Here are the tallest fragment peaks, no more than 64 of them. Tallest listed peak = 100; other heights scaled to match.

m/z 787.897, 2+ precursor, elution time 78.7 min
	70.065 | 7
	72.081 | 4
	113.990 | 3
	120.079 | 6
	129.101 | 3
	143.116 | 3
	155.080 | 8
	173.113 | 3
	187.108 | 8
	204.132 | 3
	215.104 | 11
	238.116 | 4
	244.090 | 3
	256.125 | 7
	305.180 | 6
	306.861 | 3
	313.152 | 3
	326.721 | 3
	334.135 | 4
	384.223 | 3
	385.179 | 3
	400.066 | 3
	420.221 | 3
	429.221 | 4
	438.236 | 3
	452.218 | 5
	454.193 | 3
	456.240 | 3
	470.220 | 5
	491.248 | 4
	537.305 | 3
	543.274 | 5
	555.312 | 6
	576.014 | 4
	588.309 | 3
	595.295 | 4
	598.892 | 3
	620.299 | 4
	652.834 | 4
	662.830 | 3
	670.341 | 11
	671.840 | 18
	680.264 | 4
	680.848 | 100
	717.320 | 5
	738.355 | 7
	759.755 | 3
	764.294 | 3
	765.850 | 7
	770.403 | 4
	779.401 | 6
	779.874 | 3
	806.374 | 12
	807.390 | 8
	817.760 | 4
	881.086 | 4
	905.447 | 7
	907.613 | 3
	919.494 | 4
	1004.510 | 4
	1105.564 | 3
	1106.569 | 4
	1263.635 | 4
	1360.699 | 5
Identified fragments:
70.065 imm(P)
72.081 imm(V)
129.101 y1-H2O
155.080 internal-PG
187.108 a2
204.132 y2
215.104 b2
305.180 y3
452.218 b5-H2O
456.240 internal-PGTTV
470.220 b5
555.312 internal-PGTTVV
595.295 y10-NH3++
620.299 y5
670.341 b7
671.840 y12-H2O++
680.848 y12++
738.355 y13++
806.374 y6
905.447 y7
1004.510 y8
1105.564 y9
1106.569 y9 13C
1263.635 y11
1360.699 y12
Peptide: VDPGTTVVWEWTGK [0.99]
Modifications: none
Molecular formula: C73H107N17O22
Theoretical neutral mass: 1573.7777 Da
Matched intensity: 63%
Cleavages seen: 10 of 13
Observed mass: 1573.779 Da
Residues the ladder does not order: G4-T5, E10-W11, G13-K14

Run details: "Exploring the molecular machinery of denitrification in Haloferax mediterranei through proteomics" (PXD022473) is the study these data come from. The sample was obtained from Haloferax mediterranei ATCC 33500. The sample: strain: R-4 (ATCC 33500); material: membrane fraction (detergent micelles); genotype: wild type; treatment: anaerobic with 50 mM nitrate (denitrifying); time: 6 days anaerobic incubation; medium: 20% salt water with 0.5% yeast extract; extract: Triton X-100 solubilised membrane proteins; method: reversed-phase peptide LC, positive ESI QTOF, Auto MS/MS. The proteins were cleaved with trypsin. Fragmentation | CID.